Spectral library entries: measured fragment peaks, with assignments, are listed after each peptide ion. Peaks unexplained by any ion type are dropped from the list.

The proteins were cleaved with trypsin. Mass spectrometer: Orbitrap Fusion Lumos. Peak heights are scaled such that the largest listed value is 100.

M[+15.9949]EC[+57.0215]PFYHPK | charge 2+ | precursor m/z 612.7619
110.071 64 Imm-H
129.102 67 y1-18
133.043 26 Imm-C(cam)
147.112 23 y1
244.164 60 y2
249.091 33 a2
277.086 24 b2
373.115 26 b3-64
381.225 16 y3
437.119 43 b3
545.250 27 int. PFYH
788.405 100 y6
948.428 20 y7
Probability: 99%

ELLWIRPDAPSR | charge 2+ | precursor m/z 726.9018
159.091 2 Imm-W
175.119 4 y1
215.138 3 a2
243.133 5 b2
342.176 1 y3-17
356.218 2 b3
359.202 1 y3
430.240 20 y4
542.293 1 b4
642.319 4 y6
781.398 3 y7-17
811.476 1 b6
894.478 4 y8-17
1005.546 1 b8-18
1023.560 21 b8
1080.554 5 y9-17
1094.591 2 b9
1323.748 4 y11
1452.792 100 precursor
Probability: 99%

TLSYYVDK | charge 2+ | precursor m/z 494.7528
129.102 3 y1-18
130.086 3 y1-17
136.076 13 Imm-Y
147.113 6 y1
187.144 100 a2
215.138 13 b2
223.107 7 int. SY-28
244.129 2 y2-18
251.102 12 int. SY
262.139 19 y2
284.160 1 b3-18
299.138 2 int. YY-28
302.170 1 b3
327.133 3 int. YY
343.197 1 y3-18
361.207 13 y3
378.165 5 int. YVD
414.165 23 int. SYY
513.235 2 int. SYYV
524.270 14 y4
687.335 6 y5
756.357 1 y6-18
774.365 55 y6
887.450 2 y7
Probability: 99%

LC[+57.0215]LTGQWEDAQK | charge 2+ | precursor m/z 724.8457
129.102 10 y1-18
130.086 6 y1-17
133.043 7 Imm-C(cam)
147.113 11 y1
215.138 8 int. LT
246.126 46 a2
257.160 5 y2-18
258.143 9 y2-17
274.121 100 b2
275.172 7 y2
287.133 6 int. TGQ
316.128 5 int. WE
346.208 21 y3
357.158 7 int. C[+57.0215]LT-18
375.168 9 int. C[+57.0215]LT
387.206 10 b3
431.155 6 int. WED
461.234 29 y4
473.210 5 int. TGQW
590.277 24 y5
759.334 4 y6-17
776.354 40 y6
887.393 11 y7-17
904.414 6 y7
944.410 4 y8-17
961.435 67 y8
1045.458 6 y9-17
1062.483 81 y9
1157.560 4 y10-18
1158.547 7 y10-17
1175.566 64 y10
Probability: 99%